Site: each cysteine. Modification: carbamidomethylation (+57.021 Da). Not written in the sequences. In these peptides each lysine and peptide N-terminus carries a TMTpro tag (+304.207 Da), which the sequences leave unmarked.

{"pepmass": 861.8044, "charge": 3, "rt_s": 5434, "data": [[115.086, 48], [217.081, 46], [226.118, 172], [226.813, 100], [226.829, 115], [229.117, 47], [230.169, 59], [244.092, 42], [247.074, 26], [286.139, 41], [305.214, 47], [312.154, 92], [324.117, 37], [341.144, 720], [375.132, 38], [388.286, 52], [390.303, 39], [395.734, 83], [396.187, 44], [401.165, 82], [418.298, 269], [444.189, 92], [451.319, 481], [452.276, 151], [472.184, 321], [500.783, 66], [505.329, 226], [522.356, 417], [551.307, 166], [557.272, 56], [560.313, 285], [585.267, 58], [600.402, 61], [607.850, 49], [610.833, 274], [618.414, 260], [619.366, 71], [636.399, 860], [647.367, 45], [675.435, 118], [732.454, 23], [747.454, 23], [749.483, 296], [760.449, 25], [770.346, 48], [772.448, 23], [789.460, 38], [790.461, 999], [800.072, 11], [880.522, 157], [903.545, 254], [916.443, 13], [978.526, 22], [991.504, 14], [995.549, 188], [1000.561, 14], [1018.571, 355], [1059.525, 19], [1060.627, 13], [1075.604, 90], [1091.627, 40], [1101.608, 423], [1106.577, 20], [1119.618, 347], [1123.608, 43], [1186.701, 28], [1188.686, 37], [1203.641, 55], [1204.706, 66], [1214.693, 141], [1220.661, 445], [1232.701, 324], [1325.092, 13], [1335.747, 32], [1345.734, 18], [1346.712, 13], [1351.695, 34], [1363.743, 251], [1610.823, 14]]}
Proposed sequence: LSLGDLDTLMPQDMINAK
Chance of being right: 0.99
Modifications: only the fixed ones
Monoisotopic mass: 2582.3945 Da
Precursor error: -1.2 ppm
Intensity explained: 82%
Cleavages seen: 17 of 17
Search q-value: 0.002
Neutral mass: 2582.391 Da
Interpreted peaks: 790.461 -> b5 | 636.399 -> y3 | 341.144 -> internal PQD | 451.319 -> y1 | 1220.661 -> y8 | 1101.608 -> b8-H2O | 522.356 -> y2 | 1018.571 -> b7 | 1119.618 -> b8 | 1232.701 -> b9 | 472.184 -> internal MPQD | 749.483 -> y4 | 610.833 -> y8^2 | 418.298 -> b1 | 618.414 -> b3 | 903.545 -> b6 | 1363.743 -> b10 | 505.329 -> b2 | 995.549 -> y6 | 226.118 -> internal PQ | 880.522 -> y5 | 1214.693 -> b9-H2O | 675.435 -> b4 | 401.165 -> internal GDLD | 1204.706 -> a9 | 600.402 -> b3-H2O | 585.267 -> internal PQDMI | 1203.641 -> y8-NH3 | 305.214 -> tag ion | 229.117 -> internal DL | 217.081 -> internal DT | 1123.608 -> y7 | 244.092 -> internal QD | 286.139 -> internal LGD | 1091.627 -> a8 | 390.303 -> a1 | 375.132 -> internal QDM | 1351.695 -> y9 | 1335.747 -> a10 | 247.074 -> internal DM | 732.454 -> y4-NH3 | 772.448 -> b5-H2O | 978.526 -> y6-NH3 | 1106.577 -> y7-NH3 | 1345.734 -> b10-H2O | 1000.561 -> b7-H2O

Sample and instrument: Protein digestion was performed with trypsin. MS/MS acquired on Orbitrap Fusion Lumos.